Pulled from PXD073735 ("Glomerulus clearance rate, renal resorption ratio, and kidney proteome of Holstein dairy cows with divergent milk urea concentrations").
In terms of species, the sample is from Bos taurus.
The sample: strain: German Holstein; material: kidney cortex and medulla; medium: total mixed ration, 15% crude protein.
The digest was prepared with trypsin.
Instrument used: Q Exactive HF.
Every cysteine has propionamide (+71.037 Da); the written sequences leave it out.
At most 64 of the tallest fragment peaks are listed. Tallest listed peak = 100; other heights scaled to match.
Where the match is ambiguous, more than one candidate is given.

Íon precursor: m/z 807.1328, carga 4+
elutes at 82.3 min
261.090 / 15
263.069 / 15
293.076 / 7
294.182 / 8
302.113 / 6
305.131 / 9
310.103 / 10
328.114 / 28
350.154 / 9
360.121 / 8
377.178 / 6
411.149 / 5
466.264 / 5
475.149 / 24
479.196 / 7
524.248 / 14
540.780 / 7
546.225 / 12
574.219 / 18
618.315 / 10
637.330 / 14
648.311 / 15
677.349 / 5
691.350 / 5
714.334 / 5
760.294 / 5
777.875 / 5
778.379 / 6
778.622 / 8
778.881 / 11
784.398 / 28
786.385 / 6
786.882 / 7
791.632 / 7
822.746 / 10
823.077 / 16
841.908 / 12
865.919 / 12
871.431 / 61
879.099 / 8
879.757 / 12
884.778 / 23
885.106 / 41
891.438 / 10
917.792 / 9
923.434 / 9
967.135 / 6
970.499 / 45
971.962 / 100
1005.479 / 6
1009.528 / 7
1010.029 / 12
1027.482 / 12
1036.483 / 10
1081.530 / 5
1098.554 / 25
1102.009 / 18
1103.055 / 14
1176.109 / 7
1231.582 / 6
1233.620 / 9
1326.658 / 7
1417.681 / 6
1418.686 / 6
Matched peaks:
y3 +SDR 377.178
y4 +F 524.248
y5 +L 637.330
y6 +F 784.398
y7 +S 871.431
y8 +V 970.499
y9 +Q 1098.554
y10++ +H 618.315
y17++ 1009.528
y19++ +FW 1176.109
y20++ +D 1233.620
y20+++ 822.746
y21++ +W 1326.658
y21+++ 884.778
y22+++ +V 917.792
y25++++ +PDM[Oxidation] 778.379
b3 +DPD 328.114
b4 +M[Oxidation] 475.149
b5 +V 574.219
b6 +W 760.294
y9-NH3 1081.530
y9-H2O++ 540.780
b3-H2O 310.103
b4-CH4SO 411.149
a5 546.225
internal DM[Oxidation] 263.069
internal WD 302.113
internal PDM[Oxidation] 360.121
y20+++ isotope 823.077
y21+++ isotope 885.106
y17++ isotope 1010.029
Potential peptides: {"DPDM[Oxidation]VWDFWSLRPESLHQVSFLFSDR": "99%"}
Modified residues: oxidation on M4
Molecular formula: C148H209N37O43S
Mass error: -0.1 ppm
Matched intensity: 57%
Cleavages seen: 15 of 25
From protein: Catalase (CAT, P00432)
Position in protein: 178-203
Neutral mass: 3224.502 Da